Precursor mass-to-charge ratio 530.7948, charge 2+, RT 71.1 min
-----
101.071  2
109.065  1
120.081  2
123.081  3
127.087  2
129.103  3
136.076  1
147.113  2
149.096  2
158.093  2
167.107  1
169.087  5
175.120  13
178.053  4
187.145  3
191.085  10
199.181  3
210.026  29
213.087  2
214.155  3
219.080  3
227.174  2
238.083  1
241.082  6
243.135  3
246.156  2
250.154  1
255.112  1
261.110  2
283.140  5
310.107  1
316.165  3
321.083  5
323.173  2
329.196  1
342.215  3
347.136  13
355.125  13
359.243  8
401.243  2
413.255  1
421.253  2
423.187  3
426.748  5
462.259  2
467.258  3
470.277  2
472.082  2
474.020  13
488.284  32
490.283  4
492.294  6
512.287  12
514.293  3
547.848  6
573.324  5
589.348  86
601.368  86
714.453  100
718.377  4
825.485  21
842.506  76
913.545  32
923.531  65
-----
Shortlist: {"M[Oxidation]AQILELAR": "99%"}
Elemental formula: C45H81N13O14S | Calculated mass: 1059.5747 Da | Intensity explained: 56% | Backbone bonds with an ion: 8 of 8 | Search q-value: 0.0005 | Precursor neutral mass: 1059.575 Da
Peaks accounted for:
  714.453 y6
  601.368 y5
  842.506 y7
  488.284 y4
  913.545 y8
  825.485 y7-NH3
  347.136 b3
  175.120 y1
  191.085 a2
  359.243 y3
  283.140 b3-CH4SO
  342.215 y3-NH3
  243.135 int LE
  219.080 b2
  199.181 int IL-CO
  470.277 y4-H2O
  227.174 int IL
  158.093 y1-NH3
  101.071 immonium Q
  246.156 y2

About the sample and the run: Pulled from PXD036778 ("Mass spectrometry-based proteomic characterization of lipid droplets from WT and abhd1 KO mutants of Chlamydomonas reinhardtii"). The sample analysed here came from Chlamydomonas reinhardtii. Lipid droplets were isolated from nitrogen-starved Chlamydomonas reinhardtii wild type and two abhd1 insertional knockout mutants. Label-free proteomics compares the LD protein composition between the mutants and wild type, with three replicates each. Lipid droplets isolated by sucrose gradient flotation from French-press lysed N-starved cells, detergent and salt washed, trypsin digested, nanoLC-MS/MS on Q Exactive HF, label-free. Conditions of this sample: material: isolated lipid droplets; treatment: nitrogen starvation; genotype: abhd1-2 knockout. Protein digestion was performed with trypsin. Tandem mass spectra were obtained on Q Exactive HF.